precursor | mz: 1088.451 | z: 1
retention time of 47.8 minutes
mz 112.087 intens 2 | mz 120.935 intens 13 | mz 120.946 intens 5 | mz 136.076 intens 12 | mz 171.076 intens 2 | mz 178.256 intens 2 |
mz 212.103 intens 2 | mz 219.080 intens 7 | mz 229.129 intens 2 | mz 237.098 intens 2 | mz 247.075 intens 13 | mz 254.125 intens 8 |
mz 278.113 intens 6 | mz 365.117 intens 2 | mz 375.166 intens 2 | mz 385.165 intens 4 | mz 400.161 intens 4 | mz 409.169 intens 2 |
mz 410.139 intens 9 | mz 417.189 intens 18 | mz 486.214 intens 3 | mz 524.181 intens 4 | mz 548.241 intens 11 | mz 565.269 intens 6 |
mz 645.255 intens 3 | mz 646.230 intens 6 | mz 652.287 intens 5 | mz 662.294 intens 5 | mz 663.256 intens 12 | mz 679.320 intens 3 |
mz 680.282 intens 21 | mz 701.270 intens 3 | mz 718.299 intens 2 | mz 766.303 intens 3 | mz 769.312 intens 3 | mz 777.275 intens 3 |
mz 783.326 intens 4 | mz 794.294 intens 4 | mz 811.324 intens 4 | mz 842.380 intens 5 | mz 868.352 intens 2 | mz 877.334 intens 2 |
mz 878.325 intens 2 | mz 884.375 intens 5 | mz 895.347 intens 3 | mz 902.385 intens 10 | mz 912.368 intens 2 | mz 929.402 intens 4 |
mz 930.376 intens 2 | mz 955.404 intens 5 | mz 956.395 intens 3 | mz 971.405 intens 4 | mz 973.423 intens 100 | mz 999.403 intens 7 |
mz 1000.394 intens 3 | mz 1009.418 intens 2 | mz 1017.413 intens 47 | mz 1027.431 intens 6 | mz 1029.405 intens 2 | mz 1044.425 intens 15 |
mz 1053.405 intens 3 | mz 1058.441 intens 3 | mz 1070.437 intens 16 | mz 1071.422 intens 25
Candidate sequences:
  DMYNRMTSA | 99%
Theoretical neutral mass: 1087.4427 Da
Intensity explained: 59%
Backbone bonds with an ion: 8 of 8
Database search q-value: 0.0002
From protein: Mitochondrial import inner membrane translocase subunit Tim10 (TIMM10, P62072)
Location: 20-28
Species: Homo sapiens
Neutral mass: 1087.444 Da
Annotation: y_4 = 409.17, y_5 = 565.27, y_6 = 679.32, y_7 = 842.38, y_8 = 973.42, b_2 = 247.08, b_3 = 410.14, b_4 = 524.18, b_5 = 680.28, b_6 = 811.32, b_7 = 912.37, b_8 = 999.40, y_6-NH3 = 662.29, y_8-H2O = 955.40, y_8-NH3 = 956.40, b_5-NH3 = 663.26, b_6-NH3 = 794.29, b_7-NH3 = 895.35, a_2 = 219.08, a_5 = 652.29, a_6 = 783.33, a_7 = 884.38, a_8 = 971.41, p-H2O = 1070.44, p-NH3 = 1071.42, internal YN = 278.11, R-NH3 immonium = 112.09, Y immonium = 136.08

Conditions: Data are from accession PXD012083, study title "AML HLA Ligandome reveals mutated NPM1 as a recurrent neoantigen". The sample was obtained from Homo sapiens. The sample: clinical group: acute myeloid leukemia; extract: HLA-bound peptides (immunoprecipitation). No enzymatic digestion preceded the measurement of these peptides. Peptides were fragmented with HCD.